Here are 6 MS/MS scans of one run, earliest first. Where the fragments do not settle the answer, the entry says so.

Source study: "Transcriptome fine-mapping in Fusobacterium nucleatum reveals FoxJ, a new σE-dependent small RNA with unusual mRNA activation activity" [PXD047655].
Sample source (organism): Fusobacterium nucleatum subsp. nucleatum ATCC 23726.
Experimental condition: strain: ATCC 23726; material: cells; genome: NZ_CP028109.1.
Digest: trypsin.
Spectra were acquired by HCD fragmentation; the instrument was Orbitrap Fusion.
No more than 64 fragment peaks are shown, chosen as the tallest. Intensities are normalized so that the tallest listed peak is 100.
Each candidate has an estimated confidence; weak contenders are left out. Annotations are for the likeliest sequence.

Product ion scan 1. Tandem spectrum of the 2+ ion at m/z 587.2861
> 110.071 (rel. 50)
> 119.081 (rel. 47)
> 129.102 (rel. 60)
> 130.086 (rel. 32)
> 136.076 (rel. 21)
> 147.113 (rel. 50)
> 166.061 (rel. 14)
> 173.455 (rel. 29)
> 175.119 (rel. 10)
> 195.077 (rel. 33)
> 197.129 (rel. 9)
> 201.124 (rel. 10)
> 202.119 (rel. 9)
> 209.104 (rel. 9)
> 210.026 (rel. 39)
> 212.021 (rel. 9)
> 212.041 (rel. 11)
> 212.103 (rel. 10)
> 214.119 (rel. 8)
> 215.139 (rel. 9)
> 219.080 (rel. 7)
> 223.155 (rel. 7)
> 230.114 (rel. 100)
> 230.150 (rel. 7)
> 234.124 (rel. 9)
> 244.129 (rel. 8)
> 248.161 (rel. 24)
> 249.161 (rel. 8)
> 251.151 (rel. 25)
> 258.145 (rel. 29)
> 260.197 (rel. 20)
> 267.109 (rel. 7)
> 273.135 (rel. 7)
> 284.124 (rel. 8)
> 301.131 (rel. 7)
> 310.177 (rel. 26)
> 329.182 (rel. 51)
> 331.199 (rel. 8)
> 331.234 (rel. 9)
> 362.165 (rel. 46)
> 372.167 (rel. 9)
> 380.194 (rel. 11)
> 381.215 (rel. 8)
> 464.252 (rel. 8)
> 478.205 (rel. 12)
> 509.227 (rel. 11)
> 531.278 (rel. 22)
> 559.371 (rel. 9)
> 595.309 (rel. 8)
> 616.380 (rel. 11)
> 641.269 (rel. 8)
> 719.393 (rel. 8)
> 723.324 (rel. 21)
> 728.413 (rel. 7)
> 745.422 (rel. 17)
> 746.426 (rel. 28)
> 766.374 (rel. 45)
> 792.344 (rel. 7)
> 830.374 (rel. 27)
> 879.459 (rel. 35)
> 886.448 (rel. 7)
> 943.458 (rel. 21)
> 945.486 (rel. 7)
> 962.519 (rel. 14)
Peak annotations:
230.114  b2
129.102  y1-H2O
147.113  y1
766.374  y8-CH4SO
879.459  y9-CH4SO
130.086  y1-NH3
258.145  int(IGS)
830.374  y8
310.177  y2
136.076  immonium Y
943.458  y9
212.103  b2-H2O
202.119  a2
464.252  y4-CH4SO
381.215  y3
Peptide call: TQIGSSAM(ox)AYK picked at isotope +1, 0.99
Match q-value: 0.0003
Organism: Fusobacterium nucleatum

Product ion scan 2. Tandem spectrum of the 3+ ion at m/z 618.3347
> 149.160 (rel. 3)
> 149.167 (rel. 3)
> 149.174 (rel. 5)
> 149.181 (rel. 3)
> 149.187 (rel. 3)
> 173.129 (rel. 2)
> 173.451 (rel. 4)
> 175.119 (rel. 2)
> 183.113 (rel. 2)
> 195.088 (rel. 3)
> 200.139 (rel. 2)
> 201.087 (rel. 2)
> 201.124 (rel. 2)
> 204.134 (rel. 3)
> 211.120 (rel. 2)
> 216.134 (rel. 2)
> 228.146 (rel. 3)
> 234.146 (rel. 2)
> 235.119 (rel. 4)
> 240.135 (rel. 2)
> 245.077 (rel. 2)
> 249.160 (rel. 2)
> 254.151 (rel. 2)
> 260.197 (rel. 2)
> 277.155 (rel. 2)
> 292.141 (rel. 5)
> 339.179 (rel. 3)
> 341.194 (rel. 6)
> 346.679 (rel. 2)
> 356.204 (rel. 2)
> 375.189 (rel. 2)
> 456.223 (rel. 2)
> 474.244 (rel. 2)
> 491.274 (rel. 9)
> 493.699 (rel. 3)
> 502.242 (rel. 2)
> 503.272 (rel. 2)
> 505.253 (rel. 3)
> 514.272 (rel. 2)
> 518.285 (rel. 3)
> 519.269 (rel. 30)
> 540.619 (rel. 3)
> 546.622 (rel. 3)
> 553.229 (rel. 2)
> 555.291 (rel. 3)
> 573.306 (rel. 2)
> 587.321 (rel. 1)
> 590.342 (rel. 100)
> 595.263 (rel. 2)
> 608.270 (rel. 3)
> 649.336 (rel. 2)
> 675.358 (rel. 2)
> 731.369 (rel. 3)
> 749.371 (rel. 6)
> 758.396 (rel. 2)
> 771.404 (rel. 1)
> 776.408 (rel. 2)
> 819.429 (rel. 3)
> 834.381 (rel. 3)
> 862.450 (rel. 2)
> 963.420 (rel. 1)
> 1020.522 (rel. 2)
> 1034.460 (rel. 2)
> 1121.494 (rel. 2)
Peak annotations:
749.371  y7
341.194  y3
555.291  y5
819.429  y15²⁺
546.622  y15³⁺
204.134  y2
456.223  y4
375.189  y7²⁺
216.134  b2
862.450  y8
346.679  y6²⁺
1020.522  y10
514.272  y14³⁺
Peptide call: SKPH(cam)VNIGTIGHVDHGK, 0.35

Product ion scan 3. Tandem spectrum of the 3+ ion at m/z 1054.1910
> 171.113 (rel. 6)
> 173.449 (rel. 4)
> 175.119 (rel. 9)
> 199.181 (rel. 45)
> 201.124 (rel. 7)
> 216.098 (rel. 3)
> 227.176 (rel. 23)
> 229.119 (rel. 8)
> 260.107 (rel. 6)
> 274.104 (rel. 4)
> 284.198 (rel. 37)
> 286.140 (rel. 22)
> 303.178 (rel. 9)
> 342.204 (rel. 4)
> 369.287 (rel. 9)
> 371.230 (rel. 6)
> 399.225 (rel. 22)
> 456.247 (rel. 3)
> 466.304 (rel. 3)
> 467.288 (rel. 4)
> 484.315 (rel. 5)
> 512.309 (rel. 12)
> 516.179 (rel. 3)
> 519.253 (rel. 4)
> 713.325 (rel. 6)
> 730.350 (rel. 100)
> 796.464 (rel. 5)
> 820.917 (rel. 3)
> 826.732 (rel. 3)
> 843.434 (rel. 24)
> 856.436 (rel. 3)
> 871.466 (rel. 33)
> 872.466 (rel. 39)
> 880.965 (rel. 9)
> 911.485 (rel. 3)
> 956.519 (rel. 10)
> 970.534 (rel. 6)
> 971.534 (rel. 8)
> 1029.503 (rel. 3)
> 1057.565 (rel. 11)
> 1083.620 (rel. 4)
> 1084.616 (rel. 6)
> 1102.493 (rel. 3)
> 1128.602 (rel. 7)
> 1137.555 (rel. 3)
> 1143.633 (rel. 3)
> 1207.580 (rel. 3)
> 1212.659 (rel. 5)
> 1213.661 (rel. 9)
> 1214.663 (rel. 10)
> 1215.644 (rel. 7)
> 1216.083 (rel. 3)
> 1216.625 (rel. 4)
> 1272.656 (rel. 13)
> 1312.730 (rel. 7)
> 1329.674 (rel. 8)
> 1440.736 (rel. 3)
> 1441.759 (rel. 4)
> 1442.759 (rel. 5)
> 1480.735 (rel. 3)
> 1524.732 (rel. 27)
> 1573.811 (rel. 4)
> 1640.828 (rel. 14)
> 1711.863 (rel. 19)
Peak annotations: none
Peptide call: no confident match

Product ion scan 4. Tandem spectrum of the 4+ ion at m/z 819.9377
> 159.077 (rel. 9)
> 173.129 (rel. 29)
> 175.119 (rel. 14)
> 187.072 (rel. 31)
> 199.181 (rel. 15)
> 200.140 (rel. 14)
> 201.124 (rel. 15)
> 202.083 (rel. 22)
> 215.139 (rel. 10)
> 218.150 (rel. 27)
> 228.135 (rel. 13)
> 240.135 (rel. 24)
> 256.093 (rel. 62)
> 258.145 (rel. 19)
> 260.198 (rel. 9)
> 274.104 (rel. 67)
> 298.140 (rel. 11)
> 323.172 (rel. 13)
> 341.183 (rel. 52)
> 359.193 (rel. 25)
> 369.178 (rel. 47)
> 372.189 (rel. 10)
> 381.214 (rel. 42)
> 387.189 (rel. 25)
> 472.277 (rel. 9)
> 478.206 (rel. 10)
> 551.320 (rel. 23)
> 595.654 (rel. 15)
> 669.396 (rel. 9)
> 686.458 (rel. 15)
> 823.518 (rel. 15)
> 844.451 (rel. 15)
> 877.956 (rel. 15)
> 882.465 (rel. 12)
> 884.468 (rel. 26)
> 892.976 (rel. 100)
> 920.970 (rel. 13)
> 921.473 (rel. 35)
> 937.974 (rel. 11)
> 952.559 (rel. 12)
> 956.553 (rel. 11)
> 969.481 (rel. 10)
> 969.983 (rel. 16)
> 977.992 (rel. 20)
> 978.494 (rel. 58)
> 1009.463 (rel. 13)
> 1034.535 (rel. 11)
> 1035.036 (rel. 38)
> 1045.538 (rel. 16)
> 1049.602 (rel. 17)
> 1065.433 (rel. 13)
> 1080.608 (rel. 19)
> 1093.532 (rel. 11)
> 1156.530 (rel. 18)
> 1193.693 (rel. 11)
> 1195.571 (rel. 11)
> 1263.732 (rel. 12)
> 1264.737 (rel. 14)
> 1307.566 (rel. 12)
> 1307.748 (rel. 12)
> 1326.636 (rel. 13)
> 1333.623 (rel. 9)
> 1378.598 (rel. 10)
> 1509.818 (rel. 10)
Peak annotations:
892.976  y16²⁺
884.468  y16-NH3²⁺
595.654  y16³⁺
823.518  y7
686.458  y6
844.451  y15²⁺
175.119  y1
952.559  y8
1307.748  y11
1193.693  y10
1034.535  b28³⁺
478.206  int(PGEGH)
Peptide call: VKLTNGIEVTC(cam)YIPGEGHNLQEHSIVLVR picked at isotope +1, 0.80 / VKLTN(deam)GIEVTC(cam)YIPGEGHNLQEHSIVLVR, 0.10
A deamidated peptide is hard to tell from a heavier isotope of the unmodified one.
Organism: Fusobacterium nucleatum

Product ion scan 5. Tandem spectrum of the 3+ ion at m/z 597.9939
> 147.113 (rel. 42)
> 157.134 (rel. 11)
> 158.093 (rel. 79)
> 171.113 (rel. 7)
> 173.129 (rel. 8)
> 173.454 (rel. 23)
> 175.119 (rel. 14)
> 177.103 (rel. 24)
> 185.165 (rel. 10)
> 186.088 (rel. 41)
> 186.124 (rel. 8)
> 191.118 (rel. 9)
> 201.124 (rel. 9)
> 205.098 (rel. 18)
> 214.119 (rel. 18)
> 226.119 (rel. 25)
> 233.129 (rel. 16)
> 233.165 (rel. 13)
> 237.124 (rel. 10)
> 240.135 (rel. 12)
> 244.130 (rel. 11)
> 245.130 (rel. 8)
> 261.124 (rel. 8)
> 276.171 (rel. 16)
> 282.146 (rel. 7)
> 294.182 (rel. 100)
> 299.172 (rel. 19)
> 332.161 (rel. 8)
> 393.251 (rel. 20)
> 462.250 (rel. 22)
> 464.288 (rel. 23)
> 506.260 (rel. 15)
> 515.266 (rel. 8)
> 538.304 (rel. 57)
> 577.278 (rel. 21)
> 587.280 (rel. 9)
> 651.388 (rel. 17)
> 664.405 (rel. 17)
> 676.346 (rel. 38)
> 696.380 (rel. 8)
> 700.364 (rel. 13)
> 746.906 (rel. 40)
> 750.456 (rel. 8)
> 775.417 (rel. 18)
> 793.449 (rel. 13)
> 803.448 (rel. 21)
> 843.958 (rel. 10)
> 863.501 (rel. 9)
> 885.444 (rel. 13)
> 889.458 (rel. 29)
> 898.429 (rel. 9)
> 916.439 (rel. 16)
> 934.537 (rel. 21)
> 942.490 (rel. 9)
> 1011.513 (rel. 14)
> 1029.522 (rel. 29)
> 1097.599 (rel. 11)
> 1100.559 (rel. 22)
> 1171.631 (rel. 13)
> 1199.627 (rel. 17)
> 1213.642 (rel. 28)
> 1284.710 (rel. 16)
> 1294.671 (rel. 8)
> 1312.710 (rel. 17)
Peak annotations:
294.182  y2
158.093  a2
147.113  y1
186.088  b2
746.906  y13²⁺
464.288  y4
803.448  y14²⁺
393.251  y3
299.172  b3
664.405  y6
276.171  y2-H2O
885.444  b8
793.449  y7
696.380  y12²⁺
282.146  b3-NH3
Peptide call: NALTERAEIESIAVFK picked at isotope +1, 0.99
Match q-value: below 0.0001
Organism: Fusobacterium nucleatum

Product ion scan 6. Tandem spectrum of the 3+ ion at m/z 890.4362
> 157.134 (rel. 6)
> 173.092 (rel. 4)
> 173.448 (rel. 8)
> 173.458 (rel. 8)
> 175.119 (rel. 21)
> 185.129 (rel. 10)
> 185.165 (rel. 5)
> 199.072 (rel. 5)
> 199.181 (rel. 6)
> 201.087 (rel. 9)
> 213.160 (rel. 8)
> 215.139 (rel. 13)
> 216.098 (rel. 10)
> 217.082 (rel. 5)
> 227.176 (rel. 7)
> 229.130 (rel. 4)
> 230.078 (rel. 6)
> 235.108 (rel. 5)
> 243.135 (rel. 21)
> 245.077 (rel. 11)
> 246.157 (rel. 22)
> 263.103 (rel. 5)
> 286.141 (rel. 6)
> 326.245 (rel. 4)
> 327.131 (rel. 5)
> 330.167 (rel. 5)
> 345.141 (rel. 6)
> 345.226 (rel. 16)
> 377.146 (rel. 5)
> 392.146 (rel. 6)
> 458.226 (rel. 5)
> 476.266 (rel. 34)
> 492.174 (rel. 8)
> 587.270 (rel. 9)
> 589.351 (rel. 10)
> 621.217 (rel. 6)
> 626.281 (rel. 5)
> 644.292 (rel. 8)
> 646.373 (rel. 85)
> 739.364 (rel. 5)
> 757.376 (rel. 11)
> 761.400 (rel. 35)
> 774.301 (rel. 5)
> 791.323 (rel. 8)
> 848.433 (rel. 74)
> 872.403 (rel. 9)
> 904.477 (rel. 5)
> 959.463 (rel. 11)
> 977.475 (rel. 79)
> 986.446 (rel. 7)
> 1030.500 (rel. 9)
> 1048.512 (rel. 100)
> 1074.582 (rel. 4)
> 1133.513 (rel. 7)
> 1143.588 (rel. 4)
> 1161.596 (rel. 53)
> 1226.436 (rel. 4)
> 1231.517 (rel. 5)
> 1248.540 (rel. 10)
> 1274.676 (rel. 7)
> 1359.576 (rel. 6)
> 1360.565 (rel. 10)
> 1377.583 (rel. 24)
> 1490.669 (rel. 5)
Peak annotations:
1377.583  b12
246.157  y2
243.135  b2
175.119  y1
345.226  y3
215.139  a2
757.376  b7
1360.565  b12-NH3
1248.540  b11
587.270  b5
872.403  b8
644.292  b6
492.174  int(N(deam)NFD)
1133.513  b10
986.446  b9
345.141  int(ESQ)
392.146  int(FDE)
1359.576  b12-H2O
286.141  int(GLN(deam))
330.167  b3
458.226  b4
626.281  b6-H2O
377.146  int(N(deam)NF)
1490.669  b13
327.131  int(ESQ-H2O)
739.364  b7-H2O
1231.517  b11-NH3
229.130  y2-NH3
Peptide call: IESQEGLN(deam)NFDEILEASDGIM(ox)VAR picked at isotope +2, 0.75 / IESQEGLNN(deam)FDEILEASDGIM(ox)VAR picked at isotope +2, 0.10